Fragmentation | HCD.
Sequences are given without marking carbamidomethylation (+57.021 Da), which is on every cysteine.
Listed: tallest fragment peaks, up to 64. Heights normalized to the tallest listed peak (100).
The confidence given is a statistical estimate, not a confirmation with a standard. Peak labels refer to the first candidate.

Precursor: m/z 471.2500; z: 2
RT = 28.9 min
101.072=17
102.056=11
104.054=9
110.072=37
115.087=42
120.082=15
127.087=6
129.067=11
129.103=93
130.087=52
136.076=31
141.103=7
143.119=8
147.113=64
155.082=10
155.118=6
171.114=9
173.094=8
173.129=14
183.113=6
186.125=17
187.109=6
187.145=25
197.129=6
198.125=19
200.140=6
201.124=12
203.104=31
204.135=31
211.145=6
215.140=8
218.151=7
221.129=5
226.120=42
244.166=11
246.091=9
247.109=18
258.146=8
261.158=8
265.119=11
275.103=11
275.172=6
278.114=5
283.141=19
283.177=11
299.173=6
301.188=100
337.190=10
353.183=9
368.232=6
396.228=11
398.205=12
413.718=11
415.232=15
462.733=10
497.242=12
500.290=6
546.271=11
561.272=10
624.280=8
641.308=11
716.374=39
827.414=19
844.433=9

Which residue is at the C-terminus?
The residue is lysine (K).

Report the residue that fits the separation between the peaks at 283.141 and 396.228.
Observed 113.087, residue mass 113.084, matched to leucine or isoleucine (L/I).

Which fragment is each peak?
147.113 [y1 +K], 204.135 [y2 +G], 301.188 [y3 +P], 415.232 [y4 +N], 546.271 [y5 +M], 716.374 [y7 +GL], 844.433 [y8 +Q], 226.120 [b2 +PQ], 283.141 [b3 +G], 396.228 [b4 +L], 641.308 [b6 +MN], 129.103 [y1-H2O], 130.087 [y1-NH3], 186.125 [y2-H2O], 187.109 [y2-NH3], 283.177 [y3-H2O], 398.205 [y4-NH3], 827.414 [y8-NH3], 624.280 [b6-NH3], 198.125 [a2], 368.232 [a4], 462.733 [parent-NH3++], 127.087 [int. PG-CO], 143.119 [int. GL-CO], 155.082 [int. PG], 171.114 [int. GL], 246.091 [int. MN], 299.173 [int. QGL], 101.072 [immonium Q], 104.054 [immonium M]

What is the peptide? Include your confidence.
- PQGLMNPGK | near certain, 99%

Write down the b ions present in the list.
b2, b3, b4 and b6.

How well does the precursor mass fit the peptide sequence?
Taking 471.2473 as the calculated m/z, the error equals +5.7 ppm.